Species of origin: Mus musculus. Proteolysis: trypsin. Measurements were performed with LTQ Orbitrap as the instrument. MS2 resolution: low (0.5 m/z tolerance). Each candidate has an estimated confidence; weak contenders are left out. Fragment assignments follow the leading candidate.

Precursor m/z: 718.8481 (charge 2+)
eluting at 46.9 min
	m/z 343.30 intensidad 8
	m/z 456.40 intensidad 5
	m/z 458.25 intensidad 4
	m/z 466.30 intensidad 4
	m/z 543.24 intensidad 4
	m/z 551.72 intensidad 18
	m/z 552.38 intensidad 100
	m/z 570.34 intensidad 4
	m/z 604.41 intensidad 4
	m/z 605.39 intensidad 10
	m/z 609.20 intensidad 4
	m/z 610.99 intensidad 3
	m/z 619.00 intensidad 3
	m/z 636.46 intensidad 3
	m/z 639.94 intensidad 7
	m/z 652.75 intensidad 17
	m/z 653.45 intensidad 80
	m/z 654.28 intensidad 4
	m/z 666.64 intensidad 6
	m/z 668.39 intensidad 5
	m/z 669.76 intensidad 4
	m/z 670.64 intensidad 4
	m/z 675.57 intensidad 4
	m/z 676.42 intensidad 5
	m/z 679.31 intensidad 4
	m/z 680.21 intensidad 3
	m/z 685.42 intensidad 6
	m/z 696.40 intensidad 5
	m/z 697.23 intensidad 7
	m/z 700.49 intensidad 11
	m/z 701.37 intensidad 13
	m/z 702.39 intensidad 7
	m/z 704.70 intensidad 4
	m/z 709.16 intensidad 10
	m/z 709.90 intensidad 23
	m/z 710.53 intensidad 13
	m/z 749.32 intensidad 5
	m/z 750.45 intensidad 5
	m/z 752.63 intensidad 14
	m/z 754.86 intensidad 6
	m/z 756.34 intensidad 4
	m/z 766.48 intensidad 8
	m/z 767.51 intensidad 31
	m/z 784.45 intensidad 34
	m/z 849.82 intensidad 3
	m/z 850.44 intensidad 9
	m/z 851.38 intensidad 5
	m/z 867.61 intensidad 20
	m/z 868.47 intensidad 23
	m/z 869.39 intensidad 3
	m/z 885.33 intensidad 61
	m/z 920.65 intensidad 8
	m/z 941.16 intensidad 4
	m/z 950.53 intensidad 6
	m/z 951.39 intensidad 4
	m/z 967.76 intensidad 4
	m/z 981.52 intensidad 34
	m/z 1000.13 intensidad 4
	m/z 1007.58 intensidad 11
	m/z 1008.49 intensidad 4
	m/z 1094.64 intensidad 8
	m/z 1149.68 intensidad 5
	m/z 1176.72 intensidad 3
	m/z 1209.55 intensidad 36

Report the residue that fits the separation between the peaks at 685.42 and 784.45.
The distance between the peaks is 99.03, which fits the residue mass of valine (V), 99.07.

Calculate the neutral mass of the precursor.
1435.682 Da, found by subtracting 1.00728 from the m/z and multiplying the difference by 2.

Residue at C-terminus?
Arginine, symbol R.

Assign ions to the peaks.
y4 552.38
y5 653.45
y6 752.63
y7 867.61
y8 981.52
y9 1094.64
y10 1209.55
y10 2+ 605.39
b3 343.30
b4 456.40
b5 570.34
b6 685.42
b7 784.45
b8 885.33
y5-NH3 636.46
y7-NH3 850.44
b6-NH3 668.39
b7-H2O 766.48
b8-NH3 868.47
precursor-H2O 2+ 709.90
y5 isotope 654.28
y7-NH3 isotope 851.38
b8-NH3 isotope 869.39

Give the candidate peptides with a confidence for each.
NIDINDVTPNC[Carbamidomethyl]R[Label:13C(6)]
Estimated confidence: 99%

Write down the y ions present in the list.
y4, y5, y6, y7, y8, y9 and y10.

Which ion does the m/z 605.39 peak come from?
Assignment for m/z 605.39: y10 2+, i.e. the last 10 residues (DINDVTPNCR), charge 2+.

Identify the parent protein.
26S proteasome regulatory subunit 8 (Psmc5, P62196), residues 102 to 113.

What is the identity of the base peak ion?
The identity of the m/z 552.38 peak is y4: the last 4 residues (PNCR), charge 1+.